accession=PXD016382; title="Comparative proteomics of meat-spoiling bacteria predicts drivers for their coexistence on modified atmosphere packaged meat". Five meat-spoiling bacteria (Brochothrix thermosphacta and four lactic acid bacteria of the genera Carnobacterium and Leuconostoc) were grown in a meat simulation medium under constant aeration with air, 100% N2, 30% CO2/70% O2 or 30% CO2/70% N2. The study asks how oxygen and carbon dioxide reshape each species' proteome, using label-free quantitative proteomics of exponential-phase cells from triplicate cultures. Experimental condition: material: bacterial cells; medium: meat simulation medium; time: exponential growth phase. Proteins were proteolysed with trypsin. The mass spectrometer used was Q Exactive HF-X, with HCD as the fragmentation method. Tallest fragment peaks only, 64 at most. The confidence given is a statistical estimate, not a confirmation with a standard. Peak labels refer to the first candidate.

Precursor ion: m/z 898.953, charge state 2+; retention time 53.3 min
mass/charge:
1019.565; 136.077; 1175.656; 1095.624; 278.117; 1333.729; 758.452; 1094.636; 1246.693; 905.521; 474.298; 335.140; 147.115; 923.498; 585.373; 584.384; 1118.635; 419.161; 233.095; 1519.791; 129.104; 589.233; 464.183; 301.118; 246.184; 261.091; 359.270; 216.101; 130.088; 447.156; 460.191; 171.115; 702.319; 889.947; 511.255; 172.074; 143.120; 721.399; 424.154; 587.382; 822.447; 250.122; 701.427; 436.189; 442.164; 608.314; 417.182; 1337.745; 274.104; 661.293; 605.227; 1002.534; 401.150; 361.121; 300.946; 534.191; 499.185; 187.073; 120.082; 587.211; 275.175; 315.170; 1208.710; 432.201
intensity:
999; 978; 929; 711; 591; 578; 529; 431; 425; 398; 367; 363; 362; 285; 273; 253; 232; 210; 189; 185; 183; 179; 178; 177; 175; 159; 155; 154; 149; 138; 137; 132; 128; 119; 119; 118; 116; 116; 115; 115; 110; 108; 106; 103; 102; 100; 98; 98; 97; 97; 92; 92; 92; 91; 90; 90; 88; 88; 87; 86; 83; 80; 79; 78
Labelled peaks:
* 120.082 = imm F
* 129.104 = y1-18
* 130.088 = y1-17
* 136.077 = imm Y
* 147.115 = y1
* 172.074 = int. NG
* 187.073 = int. GE
* 216.101 = int. SAG
* 246.184 = y2
* 250.122 = a2
* 261.091 = b2-17
* 278.117 = b2
* 301.118 = int. NGE
* 315.170 = int. SAGV
* 335.140 = b3
* 359.270 = y3
* 436.189 = a4
* 447.156 = b4-17
* 464.183 = b4
* 474.298 = y4
* 534.191 = b5-17
* 587.382 = y5
* 605.227 = b6-17
* 701.427 = y6
* 758.452 = y7
* 889.947 = precursor-18(2+)
* 905.521 = y8
* 1002.534 = y9-17
* 1019.565 = y9
* 1118.635 = y10
* 1175.656 = y11
* 1246.693 = y12
* 1333.729 = y13
* 1519.791 = y15
Peptide call: YNGESAGVNFGNIDLVK
Conf.: very strong
Modified residues: none | Explained intensity: 67% | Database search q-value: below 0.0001 | Order not fixed by the main ion series: Y1-N2